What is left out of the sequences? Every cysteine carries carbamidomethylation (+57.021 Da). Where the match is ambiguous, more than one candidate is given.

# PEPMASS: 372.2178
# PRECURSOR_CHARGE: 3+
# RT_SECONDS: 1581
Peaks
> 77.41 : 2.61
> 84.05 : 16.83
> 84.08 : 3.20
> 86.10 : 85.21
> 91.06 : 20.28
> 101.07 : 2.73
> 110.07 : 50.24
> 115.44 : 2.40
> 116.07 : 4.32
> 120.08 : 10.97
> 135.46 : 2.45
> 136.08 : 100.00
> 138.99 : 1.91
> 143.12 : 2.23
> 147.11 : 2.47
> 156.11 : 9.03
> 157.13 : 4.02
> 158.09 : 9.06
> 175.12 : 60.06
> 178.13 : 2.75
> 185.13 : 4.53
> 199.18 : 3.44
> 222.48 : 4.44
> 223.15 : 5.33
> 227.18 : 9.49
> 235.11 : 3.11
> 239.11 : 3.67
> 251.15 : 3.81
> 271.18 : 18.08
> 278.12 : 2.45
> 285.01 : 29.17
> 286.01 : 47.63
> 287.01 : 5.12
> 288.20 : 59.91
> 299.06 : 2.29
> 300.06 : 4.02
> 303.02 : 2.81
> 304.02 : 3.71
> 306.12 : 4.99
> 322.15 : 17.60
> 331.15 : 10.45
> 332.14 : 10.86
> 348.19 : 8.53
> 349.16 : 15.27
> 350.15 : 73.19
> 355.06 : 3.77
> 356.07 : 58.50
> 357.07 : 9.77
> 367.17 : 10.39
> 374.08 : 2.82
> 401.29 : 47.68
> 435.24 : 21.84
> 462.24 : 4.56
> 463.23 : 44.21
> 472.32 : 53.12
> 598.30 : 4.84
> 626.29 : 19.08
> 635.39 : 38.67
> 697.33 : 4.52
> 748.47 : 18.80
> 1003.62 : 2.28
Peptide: QTHLYALLR - near certain
Modified residues: none
Calculated mass: 1113.6295 Da
Error: +1.9 ppm
Bonds covered: 6 of 8
Order not fixed by the main ion series: Q1-H3
Fragment ions: 84.05: immonium Q-NH3, 86.10: immonium L/I, 101.07: a1+, 110.07: immonium H, 136.08: immonium Y, 157.13: int AL-CO, 158.09: y1-NH3+, 175.12: y1+, 185.13: int AL, 199.18: int LL-CO, 223.15: int HL-CO, 227.18: int LL, 235.11: int YA, 239.11: int TH, 251.15: int HL, 271.18: y2-NH3+, 288.20: y2+, 348.19: int LYA, 349.16: b3-H2O+, 350.15: b3-NH3+, 367.17: b3+, 401.29: y3+, 462.24: b4-H2O+, 463.23: b4-NH3+, 472.32: y4+, 626.29: b5-NH3+, 635.39: y5+, 697.33: b6-NH3+, 748.47: y6+

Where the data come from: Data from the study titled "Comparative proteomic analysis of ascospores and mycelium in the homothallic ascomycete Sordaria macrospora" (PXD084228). Origin (species): Sordaria macrospora. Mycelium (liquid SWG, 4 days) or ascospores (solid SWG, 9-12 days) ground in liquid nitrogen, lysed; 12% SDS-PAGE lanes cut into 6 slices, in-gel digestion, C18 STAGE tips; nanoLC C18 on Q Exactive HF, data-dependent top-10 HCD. Sample details: genotype: wild type; medium: SWG medium. Proteolysis: trypsin. MS2 spectra: HCD, acquired on Q Exactive HF.